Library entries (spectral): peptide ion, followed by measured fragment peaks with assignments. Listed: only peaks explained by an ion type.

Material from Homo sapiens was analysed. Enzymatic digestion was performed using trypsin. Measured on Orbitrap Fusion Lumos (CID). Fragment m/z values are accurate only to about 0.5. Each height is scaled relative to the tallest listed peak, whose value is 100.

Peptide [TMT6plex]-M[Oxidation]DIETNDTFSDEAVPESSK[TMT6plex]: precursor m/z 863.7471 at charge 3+
376.32 2 y1
388.91 10 y5^2
463.34 2 y2
550.38 4 y3
551.43 2 y3 isotope
605.37 6 b3
606.44 3 b3 isotope
679.45 2 y4
734.45 7 b4
735.43 2 b4 isotope
776.49 100 y5
777.49 41 y5 isotope
822.69 24 b12^2
835.48 2 b5
849.24 10 b13-H2O^2
875.65 4 y6
907.86 97 b14^2
949.54 3 b6
950.48 2 b6 isotope
1064.56 5 b7
1065.63 2 b7 isotope
1165.62 3 b8
1294.67 3 b9-H2O
1312.69 10 b9
1313.68 8 b9 isotope
1399.72 2 b10
1400.61 2 b10 isotope
1813.85 5 b14
Estimated probability: 0.99

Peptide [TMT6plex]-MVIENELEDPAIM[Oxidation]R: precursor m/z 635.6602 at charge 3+
302.31 15 y5^2
322.15 12 y2
359.71 8 y6^2
408.81 8 b5^2
424.27 8 y7^2
435.33 10 y3
460.25 9 b2
473.33 91 b6^2
480.84 27 y8^2
506.44 8 y4
529.80 83 b7^2
573.44 31 b3
585.63 18 b8-H2O^2
593.44 5 y10-H2O^2
594.33 49 b8^2
602.59 11 y10^2
603.35 77 y5
604.34 7 y5 isotope
629.87 5 precursor-H2O^3
700.45 9 b10^2 or y6-H2O
702.49 32 b4
718.41 100 y6
719.44 12 y6 isotope
735.98 16 b11^2
792.55 15 b12^2
816.48 14 b5
829.44 6 y7-H2O
847.47 91 y7
848.42 14 y7 isotope
866.04 11 b13^2
945.59 98 b6
946.55 13 b6 isotope
960.53 21 y8
1058.64 11 b7
1187.60 6 b8
1302.82 13 b9
Estimated probability: 0.99

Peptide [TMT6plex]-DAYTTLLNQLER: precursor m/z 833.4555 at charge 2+
345.20 57 b1
388.31 18 a2
416.29 49 b2
551.34 15 a3
579.37 60 b3
642.38 14 y5-NH3
659.43 39 y5
680.46 38 b4
763.44 36 b5-H2O
772.50 42 y6
781.51 48 b5
824.72 81 precursor-H2O^2
876.56 27 b6-H2O
885.61 36 y7
894.57 78 b6
986.69 49 y8
1007.64 74 b7
1087.69 96 y9
1121.71 30 b8
1249.71 28 b9
1250.74 82 y10
1321.84 100 y11
1362.84 21 b10
1491.83 65 b11
Estimated probability: 0.99

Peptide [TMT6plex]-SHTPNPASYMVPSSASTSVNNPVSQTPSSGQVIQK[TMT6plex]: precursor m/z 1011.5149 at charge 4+
376.29 7 y1
467.83 6 b7^2
504.33 11 y2
583.86 12 b9-H2O^2
587.11 19 y9^2
592.92 11 b9^2
617.46 18 y3
637.42 6 y10^2
658.55 39 b10^2
708.08 100 b11^2
716.53 6 y4
766.46 6 b5
800.01 17 b13^2
843.24 9 y14^2 or b14^2
901.59 6 y6
973.43 13 b17^2
1066.14 8 b19^2
1123.27 8 b20^2
1172.73 46 y9
1173.77 20 y9 isotope
1180.31 21 b21^2
1223.36 22 y22^2
1273.80 6 y10
1278.45 14 b23^2
1297.70 7 b10-H2O
1315.53 32 y24^2 or b10
1386.09 11 b25^2
1414.73 13 b11
1415.79 7 b11 isotope
1436.49 29 b26^2
Estimated probability: 0.99